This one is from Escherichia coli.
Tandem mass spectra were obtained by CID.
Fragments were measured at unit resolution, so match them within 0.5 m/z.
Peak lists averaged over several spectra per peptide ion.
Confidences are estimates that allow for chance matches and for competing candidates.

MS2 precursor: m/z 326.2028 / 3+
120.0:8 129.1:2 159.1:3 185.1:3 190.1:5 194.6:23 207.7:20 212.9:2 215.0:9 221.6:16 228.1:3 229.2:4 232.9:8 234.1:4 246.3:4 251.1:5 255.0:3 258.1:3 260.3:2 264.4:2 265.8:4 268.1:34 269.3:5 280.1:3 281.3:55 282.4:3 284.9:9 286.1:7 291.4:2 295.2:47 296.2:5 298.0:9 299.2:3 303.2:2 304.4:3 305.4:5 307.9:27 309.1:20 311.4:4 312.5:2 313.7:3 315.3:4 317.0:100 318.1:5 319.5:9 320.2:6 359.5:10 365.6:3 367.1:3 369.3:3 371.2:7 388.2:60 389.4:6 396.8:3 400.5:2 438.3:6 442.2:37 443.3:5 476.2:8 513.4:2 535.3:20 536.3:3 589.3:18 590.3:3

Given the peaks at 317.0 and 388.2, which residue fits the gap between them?
The separation is 71.2, consistent with alanine (A) at residue mass 71.0.

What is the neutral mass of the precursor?
Taking the proton mass 1.00728 off the m/z and then multiplying by 3 gives 975.587 Da.

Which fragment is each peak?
{"y3 +GLK": 317.0, "y4 +A": 388.2, "y4²⁺": 194.6, "y5 +F": 535.3, "y5²⁺": 268.1, "b2 +TR": 258.1, "b3 +L": 371.2, "b4 +A": 442.2, "b4²⁺": 221.6, "b5 +F": 589.3, "b5²⁺": 295.2, "b7²⁺ +AG": 359.5, "Imm-F": 120.0, "y4 M+1": 389.4, "b4 M+1": 443.3, "y5 M+1": 536.3, "b5 M+1": 590.3}

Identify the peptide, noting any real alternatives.
TRLAFAGLK
Match confidence: 99%

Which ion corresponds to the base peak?
mz=317.0; ion=y3; description=the last 3 residues (GLK), charge 1+

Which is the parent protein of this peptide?
Outer membrane porin F (ompF, P02931), residues 103 to 111; it is shared, with other genes numbering 3.